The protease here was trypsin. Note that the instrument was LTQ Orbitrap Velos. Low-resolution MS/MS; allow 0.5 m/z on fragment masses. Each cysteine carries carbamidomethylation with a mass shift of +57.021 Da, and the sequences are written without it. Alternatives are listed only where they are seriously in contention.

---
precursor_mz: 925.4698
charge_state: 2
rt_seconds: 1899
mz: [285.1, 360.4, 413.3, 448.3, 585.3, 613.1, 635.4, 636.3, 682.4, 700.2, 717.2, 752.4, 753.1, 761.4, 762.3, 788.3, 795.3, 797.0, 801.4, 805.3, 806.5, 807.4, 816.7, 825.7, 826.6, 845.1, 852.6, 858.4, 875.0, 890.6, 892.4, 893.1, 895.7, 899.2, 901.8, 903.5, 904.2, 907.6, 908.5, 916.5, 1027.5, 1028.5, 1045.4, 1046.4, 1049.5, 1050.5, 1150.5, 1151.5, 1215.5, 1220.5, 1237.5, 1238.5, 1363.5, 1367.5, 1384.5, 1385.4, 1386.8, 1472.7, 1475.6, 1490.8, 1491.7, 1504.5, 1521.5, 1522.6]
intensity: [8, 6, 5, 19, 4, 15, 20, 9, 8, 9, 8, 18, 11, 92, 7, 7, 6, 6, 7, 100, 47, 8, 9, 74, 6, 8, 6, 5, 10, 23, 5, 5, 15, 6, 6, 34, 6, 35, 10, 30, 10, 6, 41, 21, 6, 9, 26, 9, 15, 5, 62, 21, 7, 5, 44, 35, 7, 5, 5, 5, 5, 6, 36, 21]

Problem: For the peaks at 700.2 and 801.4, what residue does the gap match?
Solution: A difference of 101.2 is observed; it matches threonine (T), residue mass 101.0.

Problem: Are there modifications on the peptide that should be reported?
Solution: No.

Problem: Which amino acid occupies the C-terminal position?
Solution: That is arginine (R).

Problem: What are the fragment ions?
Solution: 635.4 y5; 805.3 y7 +GI; 1049.5 y9 +ED; 1150.5 y10 +T; 1237.5 y11 +S; 1384.5 y12 +F; 1521.5 y13 +H; 761.4 y13^2; 825.7 y14^2 +K; 875.0 y15^2 +V; 613.1 b5; 700.2 b6 +S; 801.4 b7 +T; 1045.4 b9 +ED; 1215.5 b11 +GI; 1490.8 b13 +FQ; 285.1 y2-H2O; 788.3 y7-NH3; 1220.5 y11-NH3; 1367.5 y12-NH3; 1504.5 y13-NH3; 752.4 y13-H2O^2; 448.3 b4-H2O; 682.4 b6-H2O; 1027.5 b9-H2O; 1472.7 b13-H2O; 585.3 a5; 916.5 p-H2O^2; 636.3 y5 iso1; 806.5 y7 iso1; 1046.4 b9 iso1; 1151.5 y10 iso1; 1238.5 y11 iso1; 1385.4 y12 iso1; 1491.7 b13 iso1; 1522.6 y13 iso1

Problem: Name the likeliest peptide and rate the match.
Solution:
1) TVKHFSTEDGIFQGQR	high